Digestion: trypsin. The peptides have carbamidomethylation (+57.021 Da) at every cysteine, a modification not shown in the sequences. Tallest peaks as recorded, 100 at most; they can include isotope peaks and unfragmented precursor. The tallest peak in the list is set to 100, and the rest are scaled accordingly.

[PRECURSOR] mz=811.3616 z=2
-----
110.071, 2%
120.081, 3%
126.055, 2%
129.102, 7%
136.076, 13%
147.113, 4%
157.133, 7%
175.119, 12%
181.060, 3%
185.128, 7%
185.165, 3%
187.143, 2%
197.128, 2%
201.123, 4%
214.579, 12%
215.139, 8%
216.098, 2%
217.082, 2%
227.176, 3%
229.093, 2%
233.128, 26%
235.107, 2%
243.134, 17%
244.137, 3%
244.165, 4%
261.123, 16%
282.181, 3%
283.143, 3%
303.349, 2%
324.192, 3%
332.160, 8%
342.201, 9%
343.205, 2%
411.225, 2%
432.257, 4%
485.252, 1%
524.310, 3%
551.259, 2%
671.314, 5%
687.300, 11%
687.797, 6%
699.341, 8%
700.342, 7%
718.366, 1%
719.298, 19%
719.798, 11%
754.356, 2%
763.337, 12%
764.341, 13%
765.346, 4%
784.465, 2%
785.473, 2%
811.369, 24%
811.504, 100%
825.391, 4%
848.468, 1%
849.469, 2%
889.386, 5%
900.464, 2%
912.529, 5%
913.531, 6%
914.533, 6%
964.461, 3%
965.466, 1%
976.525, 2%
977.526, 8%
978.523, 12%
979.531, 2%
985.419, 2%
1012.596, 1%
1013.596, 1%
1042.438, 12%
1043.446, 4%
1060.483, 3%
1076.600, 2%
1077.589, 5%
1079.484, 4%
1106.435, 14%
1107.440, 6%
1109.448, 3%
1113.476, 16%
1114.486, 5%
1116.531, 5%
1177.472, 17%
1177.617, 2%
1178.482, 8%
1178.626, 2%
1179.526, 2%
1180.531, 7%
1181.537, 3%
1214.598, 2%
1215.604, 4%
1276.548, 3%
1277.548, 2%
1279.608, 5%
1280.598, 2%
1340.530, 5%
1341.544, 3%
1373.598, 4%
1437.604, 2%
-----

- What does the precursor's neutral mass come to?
  (m/z − 1.00728) × 2 = 1620.709 Da.

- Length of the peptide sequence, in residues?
  14 residues long.

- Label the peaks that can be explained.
  175.119,y1
485.252,y3
671.314,y5
889.386,y7
1106.435,y9
1177.472,y10
1340.530,y11
1437.604,y12
719.298,y12(2+)
185.128,b2
282.181,b3
754.356,y6-64
825.391,y7-64
985.419,y8-64
1042.438,y9-64
1113.476,y10-64
1276.548,y11-64
1373.598,y12-64
687.300,y12-64(2+)
157.133,a2
332.160,internal APY
120.081,imm F
136.076,imm Y
687.797,y12-64(2+) isotope
719.798,y12(2+) isotope
1043.446,y9-64 isotope
1107.440,y9 isotope
1114.486,y10-64 isotope
1178.482,y10 isotope
1277.548,y11-64 isotope
1341.544,y11 isotope

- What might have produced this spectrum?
  LAPYAGCAM(ox)GEYFR
Assignment confidence: 90%
Other candidates: IAPYAGCAM(ox)GEYFR (5%)
Mass alone cannot separate the I and L versions.

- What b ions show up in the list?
  b2 and b3.